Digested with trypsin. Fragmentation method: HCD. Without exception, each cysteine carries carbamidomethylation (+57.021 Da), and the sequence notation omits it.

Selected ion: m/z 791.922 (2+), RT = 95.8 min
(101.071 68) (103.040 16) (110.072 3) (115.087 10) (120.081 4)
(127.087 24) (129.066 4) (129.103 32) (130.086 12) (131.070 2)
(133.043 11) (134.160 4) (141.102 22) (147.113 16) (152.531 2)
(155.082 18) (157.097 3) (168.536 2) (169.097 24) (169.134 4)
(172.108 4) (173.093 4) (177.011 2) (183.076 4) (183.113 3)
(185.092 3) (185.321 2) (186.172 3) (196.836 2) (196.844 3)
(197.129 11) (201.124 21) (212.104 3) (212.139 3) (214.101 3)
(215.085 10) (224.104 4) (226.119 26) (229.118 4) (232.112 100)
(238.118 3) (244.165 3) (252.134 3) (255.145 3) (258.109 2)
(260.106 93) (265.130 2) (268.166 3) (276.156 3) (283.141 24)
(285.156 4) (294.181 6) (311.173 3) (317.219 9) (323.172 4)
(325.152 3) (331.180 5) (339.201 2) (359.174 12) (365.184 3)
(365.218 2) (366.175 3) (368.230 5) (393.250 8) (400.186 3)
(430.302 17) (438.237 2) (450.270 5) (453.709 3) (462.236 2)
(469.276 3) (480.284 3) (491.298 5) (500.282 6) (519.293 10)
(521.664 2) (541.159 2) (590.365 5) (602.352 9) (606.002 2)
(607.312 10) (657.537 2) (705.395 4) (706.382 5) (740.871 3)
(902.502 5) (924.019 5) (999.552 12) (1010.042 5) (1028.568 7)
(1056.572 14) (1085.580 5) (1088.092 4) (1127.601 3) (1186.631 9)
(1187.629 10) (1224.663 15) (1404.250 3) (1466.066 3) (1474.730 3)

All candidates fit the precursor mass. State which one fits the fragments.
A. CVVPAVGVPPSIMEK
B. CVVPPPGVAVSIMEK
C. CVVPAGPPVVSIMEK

The peptide is CVVPAGPPVVSIMEK (C). b and y ions matched in the spectrum: 8 for A, 8 for B and 12 for C.

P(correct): 0.99
Assigned peaks: y(1) = 147.113, y(2) = 276.156, y(5) = 607.312, y(6) = 706.382, y(8) = 902.502, y(9) = 999.552, y(9)²⁺ = 500.282, y(10) = 1056.572, y(11) = 1127.601, y(12) = 1224.663, b(2) = 260.106, b(3) = 359.174, y(1)-H2O = 129.103, y(1)-NH3 = 130.086, a(1) = 133.043, a(2) = 232.112, a(3) = 331.180, int. PAG = 226.119, int. GPP = 252.134, int. VPA = 268.166, int. PPV = 294.181, int. PAGP = 323.172, int. PPVV = 393.250, int. PPVVS = 480.284, int. PAGPPV = 519.293
Probable second peptide in the scan: GPQITGPSLEGDLGLK/2 at m/z 791.43, with b(2) = 155.082, b(3) = 283.141, y(3) = 317.219, y(4) = 430.302, y(6) = 602.352, y(10) = 1028.568, y(11) = 1085.580, y(12) = 1186.631